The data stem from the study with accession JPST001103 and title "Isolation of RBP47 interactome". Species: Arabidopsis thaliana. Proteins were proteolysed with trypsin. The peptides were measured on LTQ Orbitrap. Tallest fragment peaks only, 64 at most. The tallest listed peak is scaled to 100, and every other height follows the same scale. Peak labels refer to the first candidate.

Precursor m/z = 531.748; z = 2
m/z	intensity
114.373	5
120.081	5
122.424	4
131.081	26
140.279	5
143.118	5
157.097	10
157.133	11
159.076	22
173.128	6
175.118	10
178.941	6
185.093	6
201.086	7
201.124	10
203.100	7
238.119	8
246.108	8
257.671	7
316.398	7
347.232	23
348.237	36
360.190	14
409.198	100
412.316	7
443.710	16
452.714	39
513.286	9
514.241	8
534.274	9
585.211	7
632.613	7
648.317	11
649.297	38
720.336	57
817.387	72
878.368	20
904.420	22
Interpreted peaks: 175.118 [y1 +R] | 534.274 [y4 +DLM] | 649.297 [y5 +D] | 720.336 [y6 +A] | 817.387 [y7 +P] | 409.198 [y7^2+] | 904.420 [y8 +S] | 452.714 [y8^2+] | 159.076 [b2 +SA] | 246.108 [b3 +S] | 443.710 [y8-18^2+] | 131.081 [a2] | 157.097 [internal-SP-28] | 185.093 [internal-SP]
Best match: SASPADDLMR 99%
Monoisotopic mass: 1061.4812 Da
Explained intensity: 65%
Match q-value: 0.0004
Precursor neutral mass: 1061.481 Da
Stretches of unproven order: S1-A2, D7-M9